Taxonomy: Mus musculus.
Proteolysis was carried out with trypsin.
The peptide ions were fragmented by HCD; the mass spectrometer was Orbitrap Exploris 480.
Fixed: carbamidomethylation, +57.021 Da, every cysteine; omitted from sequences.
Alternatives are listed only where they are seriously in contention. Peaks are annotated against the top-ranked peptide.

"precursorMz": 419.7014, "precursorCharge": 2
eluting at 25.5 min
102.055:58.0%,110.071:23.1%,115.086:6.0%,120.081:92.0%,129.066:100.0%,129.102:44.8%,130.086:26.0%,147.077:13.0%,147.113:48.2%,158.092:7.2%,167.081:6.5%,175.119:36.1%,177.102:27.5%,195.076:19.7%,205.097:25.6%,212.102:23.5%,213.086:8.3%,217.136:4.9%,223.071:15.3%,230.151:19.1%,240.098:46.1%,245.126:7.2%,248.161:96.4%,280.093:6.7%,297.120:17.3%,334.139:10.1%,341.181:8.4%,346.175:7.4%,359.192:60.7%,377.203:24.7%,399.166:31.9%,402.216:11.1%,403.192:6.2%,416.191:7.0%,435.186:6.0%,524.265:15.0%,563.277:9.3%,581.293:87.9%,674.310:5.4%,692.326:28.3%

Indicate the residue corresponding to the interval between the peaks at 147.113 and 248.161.
gap=101.048; residue=threonine (T); residue mass=101.048

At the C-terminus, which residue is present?
K = lysine.

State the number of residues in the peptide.
7 residues in total.

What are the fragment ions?
y1 +K = 147.113; y2 +T = 248.161; y3 +E = 377.203; y5 +GF = 581.293; y1-H2O = 129.102; y1-NH3 = 130.086; y2-H2O = 230.151; y3-H2O = 359.192; y5-H2O = 563.277; y6-NH3 = 692.326; y6-H2O++ = 346.175; b2-H2O = 240.098; b3-H2O = 297.120; a1 = 102.055; internal GF-CO = 177.102; internal GF = 205.097; internal GFE = 334.139; internal GFET = 435.186; Imm-F = 120.081

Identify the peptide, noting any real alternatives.
EQGFETK, 0.99

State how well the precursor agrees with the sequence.
Referenced to the computed m/z of 419.7007, the error is +1.7 ppm.

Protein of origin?
Adenosine kinase (Adk, P55264), residues 249 to 255.